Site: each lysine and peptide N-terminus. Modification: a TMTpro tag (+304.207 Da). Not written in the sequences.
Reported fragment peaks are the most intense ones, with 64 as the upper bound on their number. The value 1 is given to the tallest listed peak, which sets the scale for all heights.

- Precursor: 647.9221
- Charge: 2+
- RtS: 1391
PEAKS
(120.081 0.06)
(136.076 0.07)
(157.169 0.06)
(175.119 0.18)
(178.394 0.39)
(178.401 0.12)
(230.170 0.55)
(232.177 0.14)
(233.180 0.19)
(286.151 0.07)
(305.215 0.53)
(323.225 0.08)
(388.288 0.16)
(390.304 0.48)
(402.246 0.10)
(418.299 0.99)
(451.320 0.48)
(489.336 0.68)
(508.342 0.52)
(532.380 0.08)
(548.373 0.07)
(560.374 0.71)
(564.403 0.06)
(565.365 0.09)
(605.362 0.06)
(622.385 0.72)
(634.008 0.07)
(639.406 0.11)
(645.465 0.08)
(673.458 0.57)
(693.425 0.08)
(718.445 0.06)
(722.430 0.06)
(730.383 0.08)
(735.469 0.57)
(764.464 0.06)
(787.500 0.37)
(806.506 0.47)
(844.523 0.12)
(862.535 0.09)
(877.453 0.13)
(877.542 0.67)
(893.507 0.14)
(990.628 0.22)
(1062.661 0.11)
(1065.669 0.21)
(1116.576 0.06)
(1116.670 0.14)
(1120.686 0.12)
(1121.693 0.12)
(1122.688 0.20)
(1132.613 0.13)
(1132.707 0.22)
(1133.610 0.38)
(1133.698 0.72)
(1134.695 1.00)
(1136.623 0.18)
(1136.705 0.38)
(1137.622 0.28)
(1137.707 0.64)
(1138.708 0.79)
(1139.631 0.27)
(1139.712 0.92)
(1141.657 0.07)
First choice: LAIQGGK, 45% / ALIQGGK, 25%
Peaks accounted for, taking the likeliest candidate:
  451.320 y1
  508.342 y2
  565.365 y3
  693.425 y4
  806.506 y5
  877.542 y6
  418.299 b1
  489.336 b2
  787.500 b5
  844.523 b6
  390.304 a1
  639.406 precursor-NH3 2+
  305.215 intact tag

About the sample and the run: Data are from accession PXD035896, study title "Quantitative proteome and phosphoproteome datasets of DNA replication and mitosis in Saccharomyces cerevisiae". Species: Saccharomyces cerevisiae. Sample conditions: strain: W303; material: cells; genotype: wild type; medium: YEPD (yeast extract, peptone, glucose); method: TMT isobaric labelling. Proteolytic enzyme: trypsin. Fragmentation was carried out by HCD.